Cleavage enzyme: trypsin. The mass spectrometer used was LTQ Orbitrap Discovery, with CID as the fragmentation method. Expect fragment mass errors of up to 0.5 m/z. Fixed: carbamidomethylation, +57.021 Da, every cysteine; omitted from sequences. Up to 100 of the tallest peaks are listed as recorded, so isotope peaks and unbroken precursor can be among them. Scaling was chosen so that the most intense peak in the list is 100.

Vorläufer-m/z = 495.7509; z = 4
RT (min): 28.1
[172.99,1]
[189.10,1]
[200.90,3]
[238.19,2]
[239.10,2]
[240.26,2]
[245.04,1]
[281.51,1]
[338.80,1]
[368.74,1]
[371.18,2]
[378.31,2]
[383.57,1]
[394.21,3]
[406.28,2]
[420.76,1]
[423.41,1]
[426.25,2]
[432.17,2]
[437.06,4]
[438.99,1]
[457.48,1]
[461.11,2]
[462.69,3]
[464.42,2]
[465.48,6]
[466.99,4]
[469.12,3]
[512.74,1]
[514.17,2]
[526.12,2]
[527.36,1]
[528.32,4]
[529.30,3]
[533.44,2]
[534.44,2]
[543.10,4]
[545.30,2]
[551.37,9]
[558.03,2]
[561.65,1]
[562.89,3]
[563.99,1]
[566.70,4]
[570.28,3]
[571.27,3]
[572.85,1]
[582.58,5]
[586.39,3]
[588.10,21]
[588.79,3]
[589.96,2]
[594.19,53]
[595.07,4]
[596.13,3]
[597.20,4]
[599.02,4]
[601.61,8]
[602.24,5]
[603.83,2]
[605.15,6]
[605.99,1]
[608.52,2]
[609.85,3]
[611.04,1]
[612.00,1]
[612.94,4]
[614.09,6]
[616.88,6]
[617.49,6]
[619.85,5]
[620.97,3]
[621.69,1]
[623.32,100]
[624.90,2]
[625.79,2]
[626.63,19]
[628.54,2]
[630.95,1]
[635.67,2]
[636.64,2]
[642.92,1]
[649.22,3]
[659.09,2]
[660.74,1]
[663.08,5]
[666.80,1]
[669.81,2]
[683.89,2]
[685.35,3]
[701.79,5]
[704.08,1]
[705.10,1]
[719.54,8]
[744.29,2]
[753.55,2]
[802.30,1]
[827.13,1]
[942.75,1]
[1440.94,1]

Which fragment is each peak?
378.31 y4, 649.22 y7 +SSP, 663.08 y12 2+, 719.54 y13 2+ +I, 551.37 y15 3+ +NV, 594.19 y16 3+ +E, 623.32 y17 3+ +S, 543.10 b5, 588.10 y16-H2O 3+, 426.25 b4-H2O

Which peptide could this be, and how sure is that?
LSENVIDRM[+15.9949]KESSPSGSK
Match probability: 0.99

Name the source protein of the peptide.
MICOS complex subunit Mic19 (Chchd3, Q9CRB9), residues 28 to 45.

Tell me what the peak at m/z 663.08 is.
Peak at m/z 663.08, assigned y12 2+: the last 12 residues (DRMKESSPSGSK), charge 2+.

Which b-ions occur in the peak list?
b5.